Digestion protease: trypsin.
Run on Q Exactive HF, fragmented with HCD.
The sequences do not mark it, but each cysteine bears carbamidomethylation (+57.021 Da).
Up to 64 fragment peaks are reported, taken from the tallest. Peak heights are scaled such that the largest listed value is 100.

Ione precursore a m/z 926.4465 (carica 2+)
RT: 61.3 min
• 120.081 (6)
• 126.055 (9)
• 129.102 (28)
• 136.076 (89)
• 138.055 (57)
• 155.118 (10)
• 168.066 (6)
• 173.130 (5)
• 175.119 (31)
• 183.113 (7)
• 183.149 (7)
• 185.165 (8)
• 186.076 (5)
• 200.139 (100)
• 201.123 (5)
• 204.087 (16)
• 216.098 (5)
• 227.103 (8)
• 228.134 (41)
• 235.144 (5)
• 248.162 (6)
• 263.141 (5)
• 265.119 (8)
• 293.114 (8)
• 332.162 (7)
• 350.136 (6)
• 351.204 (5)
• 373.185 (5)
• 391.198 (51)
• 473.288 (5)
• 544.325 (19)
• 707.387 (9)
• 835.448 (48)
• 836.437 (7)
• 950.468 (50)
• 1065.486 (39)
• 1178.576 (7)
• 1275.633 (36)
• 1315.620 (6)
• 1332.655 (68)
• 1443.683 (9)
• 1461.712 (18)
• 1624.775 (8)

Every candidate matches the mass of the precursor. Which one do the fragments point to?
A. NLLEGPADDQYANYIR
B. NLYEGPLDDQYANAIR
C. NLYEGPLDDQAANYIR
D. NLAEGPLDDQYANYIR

Which one? B, NLYEGPLDDQYANAIR.

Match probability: 0.99
Peak annotations:
ion	m/z
y1+	175.12
y4+	473.29
y5+	544.33
y6+	707.39
y7+	835.45
y8+	950.47
y9+	1065.49
y10+	1178.58
y11+	1275.63
y12+	1332.66
y13+	1461.71
y14+	1624.78
b2+	228.13
b3+	391.20
y12-NH3+	1315.62
y13-H2O+	1443.68
b3-H2O+	373.19
a2+	200.14
int(YE-CO)	265.12
int(YE)	293.11
int(YEG)	350.14
immonium Y	136.08